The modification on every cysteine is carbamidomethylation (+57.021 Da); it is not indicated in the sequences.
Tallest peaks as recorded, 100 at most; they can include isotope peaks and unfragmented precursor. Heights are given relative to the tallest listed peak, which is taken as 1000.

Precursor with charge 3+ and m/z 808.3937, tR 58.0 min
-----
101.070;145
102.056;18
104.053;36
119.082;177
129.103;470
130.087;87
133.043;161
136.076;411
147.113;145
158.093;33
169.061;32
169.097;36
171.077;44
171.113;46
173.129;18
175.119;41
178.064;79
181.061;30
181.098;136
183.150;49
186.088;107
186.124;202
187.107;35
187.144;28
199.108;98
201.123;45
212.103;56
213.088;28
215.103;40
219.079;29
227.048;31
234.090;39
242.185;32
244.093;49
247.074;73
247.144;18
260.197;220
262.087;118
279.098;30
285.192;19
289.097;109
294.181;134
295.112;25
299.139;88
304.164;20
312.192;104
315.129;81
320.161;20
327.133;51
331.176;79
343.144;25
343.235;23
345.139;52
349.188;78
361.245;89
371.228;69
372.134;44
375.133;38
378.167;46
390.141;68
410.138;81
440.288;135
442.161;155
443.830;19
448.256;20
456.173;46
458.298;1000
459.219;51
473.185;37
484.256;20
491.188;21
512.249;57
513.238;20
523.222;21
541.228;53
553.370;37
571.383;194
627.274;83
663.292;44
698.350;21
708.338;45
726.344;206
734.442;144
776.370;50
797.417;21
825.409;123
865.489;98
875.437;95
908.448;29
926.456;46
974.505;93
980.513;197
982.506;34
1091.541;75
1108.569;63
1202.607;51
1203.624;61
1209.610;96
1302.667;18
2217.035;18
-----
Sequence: GKYYDVVTCQTQDMYLPTLK
Match confidence: 99%
PTMs: only the fixed ones | Calculated monoisotopic mass: 2422.1549 Da | Error: +1.8 ppm | Matched intensity: 80% | Precursor neutral mass: 2422.159 Da | Order not fixed by the main ion series: G1-K2, C9-Q10
Fragment ions: 147.113 (y1), 260.197 (y2), 361.245 (y3), 458.298 (y4), 571.383 (y5), 734.442 (y6), 865.489 (y7), 980.513 (y8), 1108.569 (y9), 1209.610 (y10), 186.124 (b2), 349.188 (b3), 512.249 (b4), 627.274 (b5), 726.344 (b6), 825.409 (b7), 926.456 (b8), 129.103 (y1-H2O), 130.087 (y1-NH3), 242.185 (y2-H2O), 343.235 (y3-H2O), 440.288 (y4-H2O), 553.370 (y5-H2O), 1091.541 (y9-NH3), 169.097 (b2-NH3), 331.176 (b3-H2O), 708.338 (b6-H2O), 908.448 (b8-H2O), 484.256 (a4), 698.350 (a6), 797.417 (a7), 171.113 (int. PT-CO), 173.129 (int. VT-CO), 181.098 (int. PT-H2O), 187.107 (int. DV-CO), 199.108 (int. PT), 201.123 (int. VT), 215.103 (int. DV), 219.079 (int. DM-CO), 234.090 (int. TC-CO), 244.093 (int. QD), 247.074 (int. DM), 262.087 (int. TC), 279.098 (int. YD), 289.097 (int. CQ), 294.181 (int. LPT-H2O), 295.112 (int. MY), 299.139 (int. YY-CO), 312.192 (int. LPT), 327.133 (int. YY), 345.139 (int. TQD), 372.134 (int. TCQ-H2O), 375.133 (int. QDM), 378.167 (int. YDV), 390.141 (int. TCQ), 410.138 (int. DMY), 442.161 (int. YYD), 491.188 (int. TCQT), 523.222 (int. DMYL), 541.228 (int. YYDV), 101.070 (Q immonium), 104.053 (M immonium), 133.043 (C(cam) immonium), 136.076 (Y immonium)
Probably mixed in: NAEVDIVVIAACGER/2 at m/z 808.41, with 175.119 (y1), 186.088 (b2), 304.164 (y2), 315.129 (b3), 663.292 (y6), 776.370 (y7), 875.437 (y8), 974.505 (y9)

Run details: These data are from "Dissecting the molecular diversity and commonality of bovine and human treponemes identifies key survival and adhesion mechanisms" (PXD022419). Experimental condition: material: cell pellet. The enzyme used for digestion was trypsin. Acquisition instrument: Q Exactive.